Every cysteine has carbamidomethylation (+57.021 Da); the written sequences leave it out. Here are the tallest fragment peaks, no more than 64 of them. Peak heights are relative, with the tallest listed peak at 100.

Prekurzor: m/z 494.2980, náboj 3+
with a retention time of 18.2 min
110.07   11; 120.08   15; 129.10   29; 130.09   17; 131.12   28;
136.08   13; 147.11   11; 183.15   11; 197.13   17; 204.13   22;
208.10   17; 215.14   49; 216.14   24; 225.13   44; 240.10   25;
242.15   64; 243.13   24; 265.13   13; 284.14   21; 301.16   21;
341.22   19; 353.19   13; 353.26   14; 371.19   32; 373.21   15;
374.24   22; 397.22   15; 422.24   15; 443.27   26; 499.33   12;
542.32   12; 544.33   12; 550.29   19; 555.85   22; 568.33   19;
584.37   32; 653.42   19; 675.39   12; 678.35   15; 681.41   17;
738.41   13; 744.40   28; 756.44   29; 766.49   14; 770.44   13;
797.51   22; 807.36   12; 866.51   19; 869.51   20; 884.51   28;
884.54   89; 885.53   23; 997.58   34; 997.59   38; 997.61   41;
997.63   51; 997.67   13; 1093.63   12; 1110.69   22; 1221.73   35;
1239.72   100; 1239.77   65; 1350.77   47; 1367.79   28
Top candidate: LQEIISGRPIGLGK (confidence 99%)
Modified residues: none
Peak assignments:
y12 1239.72
b2 242.15
int EI-CO 215.14
y13-NH3 1350.77
b2-NH3 225.13
y10 997.61
y12-H2O 1221.73
b3 371.19
y6 584.37
y1-H2O 129.10
y13 1367.79
int EI 243.13
y2 204.13
y11²⁺ 555.85
y4 374.24
y8 797.51
y11 1110.69
int SGR 301.16
y9-H2O 866.51
int IGLG 341.22
y1-NH3 130.09
b3-H2O 353.19
y13-H2O²⁺ 675.39
y1 147.11

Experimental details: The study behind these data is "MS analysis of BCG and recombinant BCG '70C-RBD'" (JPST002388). Recorded for this sample: organism: Mycobacterium bovis BCG; medium: Sauton medium; extract: SDS-PAGE gel band, in-gel trypsin digest. Enzyme: trypsin. Mass spectrometer used: TripleTOF 5600.